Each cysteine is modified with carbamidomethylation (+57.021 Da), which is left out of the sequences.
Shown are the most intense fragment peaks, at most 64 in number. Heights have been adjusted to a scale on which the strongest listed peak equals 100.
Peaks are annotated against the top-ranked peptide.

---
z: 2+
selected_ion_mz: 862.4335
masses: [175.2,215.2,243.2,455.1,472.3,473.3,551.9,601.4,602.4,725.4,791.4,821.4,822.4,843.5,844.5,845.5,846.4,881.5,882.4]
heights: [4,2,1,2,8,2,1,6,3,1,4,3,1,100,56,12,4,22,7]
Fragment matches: no assignments
Peptide matches: unknown

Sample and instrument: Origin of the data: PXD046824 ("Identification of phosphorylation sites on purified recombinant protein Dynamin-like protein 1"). Source species: Homo sapiens. The sample: material: purified recombinant Drp1 protein; extract: in-gel trypsin digest. Run on Orbitrap Fusion. Low-resolution MS/MS; allow 0.5 m/z on fragment masses.